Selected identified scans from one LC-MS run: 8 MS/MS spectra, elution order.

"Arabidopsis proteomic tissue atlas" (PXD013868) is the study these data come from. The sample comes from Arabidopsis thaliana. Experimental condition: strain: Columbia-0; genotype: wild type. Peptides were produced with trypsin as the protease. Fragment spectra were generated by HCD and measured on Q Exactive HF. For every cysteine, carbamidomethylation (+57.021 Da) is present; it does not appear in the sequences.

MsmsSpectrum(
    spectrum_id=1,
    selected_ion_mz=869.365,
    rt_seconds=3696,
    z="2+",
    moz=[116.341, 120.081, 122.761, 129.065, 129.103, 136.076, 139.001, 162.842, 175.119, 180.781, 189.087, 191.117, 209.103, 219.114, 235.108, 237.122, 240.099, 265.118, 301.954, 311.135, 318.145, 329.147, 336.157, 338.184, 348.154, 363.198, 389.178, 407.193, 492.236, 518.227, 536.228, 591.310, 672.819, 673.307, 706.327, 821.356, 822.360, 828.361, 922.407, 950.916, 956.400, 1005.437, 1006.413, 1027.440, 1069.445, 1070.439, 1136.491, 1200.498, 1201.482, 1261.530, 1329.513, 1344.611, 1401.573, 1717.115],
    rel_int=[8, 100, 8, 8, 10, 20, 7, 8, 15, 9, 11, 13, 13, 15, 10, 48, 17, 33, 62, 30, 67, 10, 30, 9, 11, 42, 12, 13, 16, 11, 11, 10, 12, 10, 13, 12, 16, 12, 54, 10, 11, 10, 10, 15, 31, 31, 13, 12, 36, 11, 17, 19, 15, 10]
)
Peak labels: 175.119 (y1 +R); 363.198 (y3 +TS); 492.236 (y4 +E); 591.310 (y5 +V); 706.327 (y6 +D); 821.356 (y7 +D); 922.407 (y8 +T); 1069.445 (y9 +M[Oxidation]); 1200.498 (y10 +M); 1329.513 (y11 +E); 189.087 (b2 +TS); 336.157 (b3 +F); 407.193 (b4 +A); 536.228 (b5 +E); 1136.491 (y10-CH4SO); 318.145 (b3-H2O); 389.178 (b4-H2O); 518.227 (b5-H2O); 191.117 (FA-CO internal); 219.114 (FA internal); 235.108 (SF internal); 348.154 (FAE internal); 120.081 (immonium F); 822.360 (y7 isotope); 1070.439 (y9 isotope)
Top candidate: TSFAEMM[Oxidation]TDDVETSR as its M+2 isotope
Match probability: 98%
Mods: oxidation on M7 | Elemental formula: C69H110N18O30S2

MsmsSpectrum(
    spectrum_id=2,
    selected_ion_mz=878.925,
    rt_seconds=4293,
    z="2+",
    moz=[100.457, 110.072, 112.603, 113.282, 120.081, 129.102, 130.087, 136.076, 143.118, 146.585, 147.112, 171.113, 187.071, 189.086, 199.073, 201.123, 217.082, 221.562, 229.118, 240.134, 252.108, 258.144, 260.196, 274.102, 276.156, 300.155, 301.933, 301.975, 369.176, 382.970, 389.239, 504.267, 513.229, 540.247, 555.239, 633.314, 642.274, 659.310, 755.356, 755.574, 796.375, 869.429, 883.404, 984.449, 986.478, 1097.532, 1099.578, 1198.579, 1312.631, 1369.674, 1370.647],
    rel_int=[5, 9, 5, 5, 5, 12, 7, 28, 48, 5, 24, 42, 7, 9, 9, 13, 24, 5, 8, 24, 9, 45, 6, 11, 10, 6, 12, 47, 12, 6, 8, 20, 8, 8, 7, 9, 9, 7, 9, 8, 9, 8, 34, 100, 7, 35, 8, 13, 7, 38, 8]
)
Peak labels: 147.112 (y1 +K); 276.156 (y2 +E); 389.239 (y3 +L); 504.267 (y4 +D); 633.314 (y5 +E); 796.375 (y6 +Y); 883.404 (y7 +S); 984.449 (y8 +T); 1097.532 (y9 +I); 1198.579 (y10 +T); 1312.631 (y11 +N); 1369.674 (y12 +G); 171.113 (b2 +GL); 258.144 (b3 +S); 659.310 (b7); 129.102 (y1-H2O); 130.087 (y1-NH3); 240.134 (b3-H2O); 369.176 (b4-H2O); 540.247 (b6-H2O); 642.274 (b7-NH3); 755.356 (b8-NH3); 143.118 (a2); 869.429 (prec-H2O++); 187.071 (EG internal); 189.086 (TS internal); 199.073 (SE-H2O internal); 201.123 (LS internal); 217.082 (SE internal); 229.118 (DL internal); 274.102 (SEG internal); 136.076 (immonium Y)
Top candidate: GLSEGNTITSYEDLEK as its M+1 isotope
Match probability: 99%
Mods: none | Elemental formula: C74H118N18O31

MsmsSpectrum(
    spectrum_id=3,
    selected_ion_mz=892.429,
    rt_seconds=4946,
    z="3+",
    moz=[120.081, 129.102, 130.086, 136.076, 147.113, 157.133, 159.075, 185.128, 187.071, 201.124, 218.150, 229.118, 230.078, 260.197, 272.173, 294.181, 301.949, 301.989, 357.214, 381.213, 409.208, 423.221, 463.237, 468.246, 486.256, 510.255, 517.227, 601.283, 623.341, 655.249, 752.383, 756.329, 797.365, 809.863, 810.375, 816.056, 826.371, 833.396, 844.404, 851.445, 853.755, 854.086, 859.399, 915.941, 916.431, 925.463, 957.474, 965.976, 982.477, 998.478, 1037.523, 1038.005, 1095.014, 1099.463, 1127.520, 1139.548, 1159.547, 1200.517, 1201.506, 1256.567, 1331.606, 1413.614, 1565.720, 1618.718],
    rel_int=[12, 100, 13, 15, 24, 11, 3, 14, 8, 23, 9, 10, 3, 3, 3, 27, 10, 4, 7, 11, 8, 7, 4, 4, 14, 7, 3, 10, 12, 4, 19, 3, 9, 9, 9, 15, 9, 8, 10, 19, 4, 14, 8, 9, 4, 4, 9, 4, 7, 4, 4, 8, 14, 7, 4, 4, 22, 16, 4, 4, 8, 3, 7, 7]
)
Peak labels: 147.113 (y1 +K); 218.150 (y2 +A); 381.213 (y3 +Y); 510.255 (y4 +E); 797.365 (y7 +SAE); 925.463 (y8 +K); 463.237 (y8++); 1127.520 (y10 +SD); 1256.567 (y11 +E); 1618.718 (y14 +TNF); 809.863 (y14++); 859.399 (y15++ +V); 915.941 (y16++ +L); 1095.014 (y20++); 1159.547 (y21++ +E); 816.056 (y22+++ +K); 853.755 (y23+++ +L); 229.118 (b2 +DL); 357.214 (b3 +K); 486.256 (b4 +E); 601.283 (b5 +D); 844.404 (b8 +GSV); 129.102 (y1-H2O); 130.086 (y1-NH3); 468.246 (b4-H2O); 201.124 (a2); 159.075 (SA internal); 120.081 (immonium F); 136.076 (immonium Y); 854.086 (y23+++ isotope)
Top candidate: DLKEDGSVLVTNFESDKSAEEYAK as its M+1 isotope
Match probability: 99%
Mods: none | Elemental formula: C115H180N28O45

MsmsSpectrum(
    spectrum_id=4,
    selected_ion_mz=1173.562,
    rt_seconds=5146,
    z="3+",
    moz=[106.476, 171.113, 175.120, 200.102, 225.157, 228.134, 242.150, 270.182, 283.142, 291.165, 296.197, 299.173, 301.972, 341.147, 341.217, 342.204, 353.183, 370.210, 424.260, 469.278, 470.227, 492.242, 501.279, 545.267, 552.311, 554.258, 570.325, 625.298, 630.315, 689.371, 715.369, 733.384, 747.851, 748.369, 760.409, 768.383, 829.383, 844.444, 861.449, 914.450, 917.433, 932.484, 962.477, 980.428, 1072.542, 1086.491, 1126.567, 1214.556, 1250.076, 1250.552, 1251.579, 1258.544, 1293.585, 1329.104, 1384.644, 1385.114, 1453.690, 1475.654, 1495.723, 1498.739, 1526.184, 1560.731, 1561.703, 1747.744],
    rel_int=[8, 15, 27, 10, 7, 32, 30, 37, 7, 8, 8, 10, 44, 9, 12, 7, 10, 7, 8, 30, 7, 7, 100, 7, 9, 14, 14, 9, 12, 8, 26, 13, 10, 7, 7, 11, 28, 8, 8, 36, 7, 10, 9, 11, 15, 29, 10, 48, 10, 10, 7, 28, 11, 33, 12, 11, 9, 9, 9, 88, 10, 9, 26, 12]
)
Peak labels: 175.120 (y1 +R); 501.279 (y4 +PQT); 630.315 (y5 +E); 914.450 (y7 +FH); 1086.491 (y9 +GD); 1258.544 (y11 +GD); 1214.556 (y23++); 1250.076 (y24++ +A); 1293.585 (y25++ +S); 1329.104 (y26++ +A); 171.113 (b2 +GL); 270.182 (b3 +V); 469.278 (b5 +QA); 570.325 (b6 +T); 733.384 (b7 +Y); 861.449 (b8 +Q); 932.484 (b9 +A); 552.311 (b6-H2O); 1072.542 (b11-H2O); 200.102 (QA internal); 228.134 (VQ internal); 299.173 (VQA internal); 341.217 (LVQ internal); 470.227 (PLSGD internal)
Top candidate: GLVQATYQASAPLSGDVLGQTSDGDGDFHEPQTR as its M+1 isotope
Match probability: 90%
Mods: none | Elemental formula: C149H229N43O56

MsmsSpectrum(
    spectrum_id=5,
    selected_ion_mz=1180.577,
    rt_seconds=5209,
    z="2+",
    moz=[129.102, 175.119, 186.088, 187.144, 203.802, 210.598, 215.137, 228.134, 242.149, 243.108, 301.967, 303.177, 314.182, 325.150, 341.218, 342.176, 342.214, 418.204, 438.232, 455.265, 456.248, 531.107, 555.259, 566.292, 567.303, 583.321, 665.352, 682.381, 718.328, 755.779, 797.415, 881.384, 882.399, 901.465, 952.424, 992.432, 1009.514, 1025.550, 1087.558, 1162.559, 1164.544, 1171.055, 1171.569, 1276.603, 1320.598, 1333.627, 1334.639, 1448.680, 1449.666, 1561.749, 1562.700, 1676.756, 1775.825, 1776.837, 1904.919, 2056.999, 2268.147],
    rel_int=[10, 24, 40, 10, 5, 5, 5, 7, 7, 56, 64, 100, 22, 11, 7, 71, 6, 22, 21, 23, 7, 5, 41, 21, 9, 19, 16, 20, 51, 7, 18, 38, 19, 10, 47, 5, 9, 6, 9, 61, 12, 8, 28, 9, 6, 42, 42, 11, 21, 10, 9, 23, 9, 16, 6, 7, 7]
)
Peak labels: 175.119 (y1 +R); 303.177 (y2 +Q); 418.204 (y3 +D); 555.259 (y4 +H); 718.328 (y5 +Y); 881.384 (y6 +Y); 952.424 (y7 +A); 1162.559 (y9 +PI); 1276.603 (y10 +N); 1333.627 (y11 +G); 1448.680 (y12 +D); 1561.749 (y13 +L); 1676.756 (y14 +D); 1775.825 (y15 +V); 186.088 (b2 +NA); 243.108 (b3 +G); 342.176 (b4 +V); 455.265 (b5 +L); 583.321 (b6 +Q); 682.381 (b7 +V); 797.415 (b8 +D); 325.150 (b4-NH3); 438.232 (b5-NH3); 566.292 (b6-NH3); 665.352 (b7-NH3); 314.182 (a4); 1171.055 (prec-NH3++); 228.134 (QV internal); 242.149 (LQ internal); 341.218 (VLQ internal); 456.248 (LQVD internal); 1334.639 (y11 isotope); 1776.837 (y15 isotope)
Top candidate: NAGVLQVDLDGNPIAYYHDQR as its M+2 isotope
Match probability: 99%
Mods: none | Elemental formula: C103H156N30O34

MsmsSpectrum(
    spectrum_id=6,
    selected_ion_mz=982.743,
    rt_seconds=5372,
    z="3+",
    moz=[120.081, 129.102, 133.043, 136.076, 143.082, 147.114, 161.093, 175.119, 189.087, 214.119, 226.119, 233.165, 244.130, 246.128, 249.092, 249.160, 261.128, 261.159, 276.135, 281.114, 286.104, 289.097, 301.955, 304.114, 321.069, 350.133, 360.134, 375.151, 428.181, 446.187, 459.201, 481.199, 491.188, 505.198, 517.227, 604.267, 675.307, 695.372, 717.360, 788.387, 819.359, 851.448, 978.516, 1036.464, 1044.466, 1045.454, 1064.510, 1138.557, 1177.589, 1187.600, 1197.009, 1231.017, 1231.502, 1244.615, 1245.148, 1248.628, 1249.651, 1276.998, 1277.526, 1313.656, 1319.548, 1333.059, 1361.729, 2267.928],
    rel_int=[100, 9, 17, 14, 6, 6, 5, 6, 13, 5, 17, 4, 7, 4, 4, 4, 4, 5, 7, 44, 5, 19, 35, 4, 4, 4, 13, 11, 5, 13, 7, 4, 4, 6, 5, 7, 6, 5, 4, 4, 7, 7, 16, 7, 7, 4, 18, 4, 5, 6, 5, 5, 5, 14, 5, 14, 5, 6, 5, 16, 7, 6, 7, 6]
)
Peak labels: 281.114 (y2 +FD); 189.087 (b2 +ST); 304.114 (b3 +D); 375.151 (b4 +A); 446.187 (b5 +A); 517.227 (b6 +A); 1036.464 (b20++); 1333.059 (b24++); 1277.526 (y22-NH3++); 286.104 (b3-H2O); 428.181 (b5-H2O); 161.093 (a2); 214.119 (AAA internal); 120.081 (immonium F); 133.043 (immonium C(cam))
Top candidate: STDAAAMDGHCLFDKPTGPVCCCLFD as its M+1 isotope
Match probability: 90%
Mods: only the fixed ones | Elemental formula: C122H185N33O42S5 | From protein: Putative defensin-like protein 274 (At5g60615, Q2V2W7) | Organism: Arabidopsis thaliana

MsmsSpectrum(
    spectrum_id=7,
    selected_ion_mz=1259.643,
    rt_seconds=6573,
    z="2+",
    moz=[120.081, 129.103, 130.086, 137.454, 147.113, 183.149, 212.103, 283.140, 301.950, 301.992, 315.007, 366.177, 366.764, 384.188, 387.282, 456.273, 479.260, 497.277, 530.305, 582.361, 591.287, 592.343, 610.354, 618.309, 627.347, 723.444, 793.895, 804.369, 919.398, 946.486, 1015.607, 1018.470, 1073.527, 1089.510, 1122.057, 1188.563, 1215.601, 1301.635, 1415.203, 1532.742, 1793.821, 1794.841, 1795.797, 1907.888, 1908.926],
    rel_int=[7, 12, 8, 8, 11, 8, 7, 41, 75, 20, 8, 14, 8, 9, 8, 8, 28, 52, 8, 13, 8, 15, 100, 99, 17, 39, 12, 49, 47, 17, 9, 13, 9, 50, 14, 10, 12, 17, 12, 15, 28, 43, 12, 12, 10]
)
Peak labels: 147.113 (y1 +K); 618.309 (y6); 804.369 (y8 +GE); 919.398 (y9 +N[Deamidated]); 1018.470 (y10 +V); 1089.510 (y11 +A); 1188.563 (y12 +V); 1301.635 (y13 +L); 1793.821 (y17); 497.277 (b6); 610.354 (b7 +L); 723.444 (b8 +I); 129.103 (y1-H2O); 130.086 (y1-NH3); 479.260 (b6-H2O); 592.343 (b7-H2O); 183.149 (a2); 582.361 (a7); 212.103 (PGG internal); 283.140 (PGGA internal); 384.188 (PGGAT internal); 120.081 (immonium F)
Top candidate: IPGGATLIFDTELVAVN[Deamidated]GEPSSEAK as its M+2 isotope
Match probability: 85%
Mods: deamidation on N17 | Elemental formula: C111H178N26O40

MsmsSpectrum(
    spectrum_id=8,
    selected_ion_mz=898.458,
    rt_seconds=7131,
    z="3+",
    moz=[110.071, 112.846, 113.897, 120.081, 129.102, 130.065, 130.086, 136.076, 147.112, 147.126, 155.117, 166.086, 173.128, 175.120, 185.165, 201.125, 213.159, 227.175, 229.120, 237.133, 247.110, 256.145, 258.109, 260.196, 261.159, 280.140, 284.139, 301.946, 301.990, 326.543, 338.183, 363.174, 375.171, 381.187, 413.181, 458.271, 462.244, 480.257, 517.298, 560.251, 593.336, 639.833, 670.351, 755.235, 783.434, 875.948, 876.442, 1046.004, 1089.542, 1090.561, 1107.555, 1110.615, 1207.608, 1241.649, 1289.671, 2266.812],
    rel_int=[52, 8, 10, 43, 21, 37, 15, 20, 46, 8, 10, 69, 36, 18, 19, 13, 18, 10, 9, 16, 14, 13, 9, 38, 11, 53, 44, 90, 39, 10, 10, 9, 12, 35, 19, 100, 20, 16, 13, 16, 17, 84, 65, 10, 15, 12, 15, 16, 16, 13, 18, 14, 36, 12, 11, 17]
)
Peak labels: 175.120 (y1 +R); 458.271 (y4 +PSV); 670.351 (y6 +PD); 783.434 (y7 +I); 1110.615 (y10 +VDI); 1241.649 (y11 +M); 247.110 (b2 +VM[Oxidation]); 375.171 (b4 +GA); 110.071 (immonium H); 136.076 (immonium Y)
Top candidate: VM[Oxidation]GAYGYSIEHILMVDIIPDPSVR as its M+2 isotope
Match probability: 90%
Mods: oxidation on M2 | Elemental formula: C121H191N29O36S2 | From protein: Hypersensitive-induced response protein 4 (HIR4, Q9FHM7) | Organism: Arabidopsis thaliana